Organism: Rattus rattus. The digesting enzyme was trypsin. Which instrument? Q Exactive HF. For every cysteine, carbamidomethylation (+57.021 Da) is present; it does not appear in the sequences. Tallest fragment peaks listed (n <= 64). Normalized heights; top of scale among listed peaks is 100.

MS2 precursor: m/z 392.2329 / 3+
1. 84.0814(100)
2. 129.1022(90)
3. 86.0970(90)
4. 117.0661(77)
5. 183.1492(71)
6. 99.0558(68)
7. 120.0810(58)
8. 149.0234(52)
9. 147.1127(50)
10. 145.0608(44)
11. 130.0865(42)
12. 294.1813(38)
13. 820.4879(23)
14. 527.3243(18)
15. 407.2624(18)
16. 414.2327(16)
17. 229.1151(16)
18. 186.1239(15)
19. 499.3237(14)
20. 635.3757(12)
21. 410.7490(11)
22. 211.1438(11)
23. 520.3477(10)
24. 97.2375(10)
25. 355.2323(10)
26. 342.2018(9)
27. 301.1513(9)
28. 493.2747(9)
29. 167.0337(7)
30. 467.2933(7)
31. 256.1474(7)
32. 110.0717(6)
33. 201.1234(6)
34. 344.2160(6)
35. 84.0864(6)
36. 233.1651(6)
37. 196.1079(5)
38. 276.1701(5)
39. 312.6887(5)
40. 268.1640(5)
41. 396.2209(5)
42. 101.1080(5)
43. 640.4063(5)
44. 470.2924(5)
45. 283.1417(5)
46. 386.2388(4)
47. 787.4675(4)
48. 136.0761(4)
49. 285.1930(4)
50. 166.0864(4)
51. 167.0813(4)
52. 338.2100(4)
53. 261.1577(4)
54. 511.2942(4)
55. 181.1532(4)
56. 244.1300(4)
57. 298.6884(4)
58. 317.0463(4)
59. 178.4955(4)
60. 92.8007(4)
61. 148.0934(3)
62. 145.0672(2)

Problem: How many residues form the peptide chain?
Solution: Peptide length = 11 residues.

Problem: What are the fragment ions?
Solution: 147.1127 [y(1)+ +K], 294.1813 [y(2)+ +F], 407.2624 [y(3)+ +L], 520.3477 [y(4)+ +L], 635.3757 [y(5)+ +D], 820.4879 [y(7)+ +GK], 410.7490 [y(7)++], 467.2933 [y(8)++ +L], 344.2160 [y(9)+++ +P], 145.0608 [b(2)+ +GS], 129.1022 [y(1)-H2O+], 130.0865 [y(1)-NH3+], 276.1701 [y(2)-H2O+], 117.0661 [a(2)+], 183.1492 [int PL-CO], 186.1239 [int GK], 211.1438 [int PL], 233.1651 [int LF-CO], 244.1300 [int KD], 261.1577 [int LF], 268.1640 [int PLG], 301.1513 [int GKD], 342.2018 [int DLL], 414.2327 [int LGKD], 84.0814 [imm(K-NH3)], 86.0970 [imm(L/I)], 101.1080 [imm(K)], 120.0810 [imm(F)]

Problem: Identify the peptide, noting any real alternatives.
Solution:
#1 GSPLGKDLLFK, 0.99